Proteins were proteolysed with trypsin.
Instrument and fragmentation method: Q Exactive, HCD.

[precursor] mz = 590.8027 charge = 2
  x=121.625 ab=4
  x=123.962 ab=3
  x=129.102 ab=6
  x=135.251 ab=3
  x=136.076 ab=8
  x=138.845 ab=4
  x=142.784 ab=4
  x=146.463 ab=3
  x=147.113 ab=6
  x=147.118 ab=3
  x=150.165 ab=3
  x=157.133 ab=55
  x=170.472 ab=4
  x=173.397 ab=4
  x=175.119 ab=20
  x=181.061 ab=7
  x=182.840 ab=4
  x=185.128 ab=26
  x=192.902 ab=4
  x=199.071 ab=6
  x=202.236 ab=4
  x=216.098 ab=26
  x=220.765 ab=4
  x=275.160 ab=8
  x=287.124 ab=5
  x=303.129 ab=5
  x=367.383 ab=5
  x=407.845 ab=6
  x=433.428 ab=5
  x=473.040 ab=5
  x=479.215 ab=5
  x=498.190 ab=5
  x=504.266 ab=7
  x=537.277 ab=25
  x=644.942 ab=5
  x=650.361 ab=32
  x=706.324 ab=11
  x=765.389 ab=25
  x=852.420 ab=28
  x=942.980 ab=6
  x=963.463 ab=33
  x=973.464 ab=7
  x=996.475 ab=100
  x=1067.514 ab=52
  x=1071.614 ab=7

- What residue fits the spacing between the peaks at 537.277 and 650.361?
  gap=113.084; residue=leucine or isoleucine (L/I); residue mass=113.084

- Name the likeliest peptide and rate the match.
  {"IAGSSDLYQAR": "almost certain, 99%"}

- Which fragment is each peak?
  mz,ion
996.475,y9
157.133,a2
1067.514,y10
650.361,y5
852.420,y7
185.128,b2
216.098,internal AGS
765.389,y6
537.277,y4
175.119,y1
136.076,imm. Y
479.215,internal SDLY
303.129,internal AGSS

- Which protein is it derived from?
  Glycogen debranching enzyme GlgX (THSYN_22985, A0A2K8UD75), residues 427 to 437.

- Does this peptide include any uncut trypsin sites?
  No, none.

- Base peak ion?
  The ion observed at m/z 996.475 is y9. It represents the last 9 residues (GSSDLYQAR), charge 1+.

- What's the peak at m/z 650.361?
  Peak m/z 650.361 -> y5: the last 5 residues (LYQAR), charge 1+.